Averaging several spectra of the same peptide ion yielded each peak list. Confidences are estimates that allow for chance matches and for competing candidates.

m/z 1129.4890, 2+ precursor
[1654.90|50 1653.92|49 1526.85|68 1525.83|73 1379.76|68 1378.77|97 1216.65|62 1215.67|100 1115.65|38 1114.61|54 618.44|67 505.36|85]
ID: GDSGC(cam)QGAFYTYDAFIEAASK, strong, 90%
Formula: C99H140N24O35S
Calculated mass: 2256.9634 Da
Cleavages seen: 7 of 20
Marked peaks: 505.36 is y5; 618.44 is y6; 1114.61 is y10; 1115.65 is y10 iso1; 1215.67 is y11; 1216.65 is y11 iso1; 1378.77 is y12; 1379.76 is y12 iso1; 1525.83 is y13; 1526.85 is y13 iso1; 1653.92 is y15; 1654.90 is y15 iso1

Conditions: Species: Zea mays. For these spectra the fragmentation method was HCD. Fragments were measured at unit resolution, so match them within 0.5 m/z.